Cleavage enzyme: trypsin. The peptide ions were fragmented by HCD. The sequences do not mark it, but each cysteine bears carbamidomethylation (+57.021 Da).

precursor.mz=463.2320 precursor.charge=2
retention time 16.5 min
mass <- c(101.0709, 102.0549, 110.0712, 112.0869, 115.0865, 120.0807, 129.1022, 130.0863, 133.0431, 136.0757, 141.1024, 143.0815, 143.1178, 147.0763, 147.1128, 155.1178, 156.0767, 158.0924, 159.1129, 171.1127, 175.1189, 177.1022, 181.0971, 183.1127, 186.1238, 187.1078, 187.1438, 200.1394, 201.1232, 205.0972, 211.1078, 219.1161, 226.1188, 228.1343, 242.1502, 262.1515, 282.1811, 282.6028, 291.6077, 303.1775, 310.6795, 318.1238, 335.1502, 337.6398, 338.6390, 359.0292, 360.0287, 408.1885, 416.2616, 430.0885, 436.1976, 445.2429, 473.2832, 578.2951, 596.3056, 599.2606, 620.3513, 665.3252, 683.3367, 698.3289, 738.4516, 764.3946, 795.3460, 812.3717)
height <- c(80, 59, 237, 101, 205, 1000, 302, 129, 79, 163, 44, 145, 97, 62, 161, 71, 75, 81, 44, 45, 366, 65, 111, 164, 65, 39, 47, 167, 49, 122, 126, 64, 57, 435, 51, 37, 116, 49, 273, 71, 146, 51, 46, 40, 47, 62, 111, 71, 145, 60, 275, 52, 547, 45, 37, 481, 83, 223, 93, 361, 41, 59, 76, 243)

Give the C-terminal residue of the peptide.
It is arginine (R).

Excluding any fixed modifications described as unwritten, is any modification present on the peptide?
No modification to report.

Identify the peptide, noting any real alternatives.
LNVYTCR
Est. probability: 99%
Other candidates: nothing close

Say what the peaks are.
imm. R-NH3 (112.0869) | imm. C(cam) (133.0431) | imm. Y (136.0757) | y(1)-NH3 (158.0924) | y(1) (175.1189) | a(2) (200.1394) | b(2)-NH3 (211.1078) | b(2) (228.1343) | y(2)-NH3 (318.1238) | y(2) (335.1502) | y(3) (436.1976) | y(4) (599.2606) | y(5) (698.3289) | y(6)-NH3 (795.3460) | y(6) (812.3717)

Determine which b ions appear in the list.
b2.

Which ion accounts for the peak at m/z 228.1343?
The peak at m/z 228.1343 comes from b(2), that is, the first 2 residues (LN), charge 1+.

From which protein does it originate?
Immunoglobulin heavy constant mu (Ighm, P01872), residues 193 to 199.